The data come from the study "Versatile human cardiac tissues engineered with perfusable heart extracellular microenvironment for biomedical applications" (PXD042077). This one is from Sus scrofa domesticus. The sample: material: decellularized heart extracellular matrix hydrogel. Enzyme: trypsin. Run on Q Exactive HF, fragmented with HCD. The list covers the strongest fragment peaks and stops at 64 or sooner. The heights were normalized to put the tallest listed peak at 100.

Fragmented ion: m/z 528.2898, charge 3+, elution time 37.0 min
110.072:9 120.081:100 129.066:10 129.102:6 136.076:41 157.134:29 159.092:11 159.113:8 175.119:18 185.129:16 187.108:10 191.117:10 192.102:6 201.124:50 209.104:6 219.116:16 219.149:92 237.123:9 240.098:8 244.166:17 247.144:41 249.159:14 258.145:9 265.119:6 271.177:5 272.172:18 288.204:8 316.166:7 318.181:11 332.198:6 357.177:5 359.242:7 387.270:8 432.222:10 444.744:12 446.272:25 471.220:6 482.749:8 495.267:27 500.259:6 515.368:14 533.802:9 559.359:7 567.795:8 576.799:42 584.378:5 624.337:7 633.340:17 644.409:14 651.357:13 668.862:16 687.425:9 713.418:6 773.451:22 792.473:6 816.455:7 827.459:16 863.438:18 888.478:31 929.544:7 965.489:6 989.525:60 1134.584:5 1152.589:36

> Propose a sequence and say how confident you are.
{"VFALYTDEEKVLR": "confident"}

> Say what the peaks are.
y1 175.119, y2 288.204, y3 387.270, y4 515.368, y5 644.409, y6 773.451, y7 888.478, y7++ 444.744, y8 989.525, y8++ 495.267, y9 1152.589, y9++ 576.799, y10++ 633.340, y11++ 668.862, b2 247.144, b3 318.181, y2-NH3 271.177, y9-H2O 1134.584, y9-H2O++ 567.795, y10-H2O++ 624.337, a2 219.149, internal AL-CO 157.134, internal AL 185.129, internal YT-CO 237.123, internal EK 258.145, internal YT 265.119, internal FAL 332.198, immonium F 120.081, immonium Y 136.076

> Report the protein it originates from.
Nidogen-2 (NID2, A0A8D1KR58), residues 746 to 758 (other genes whose proteins hold it: 2).

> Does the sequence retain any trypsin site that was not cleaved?
Count: 1. Location: after K10.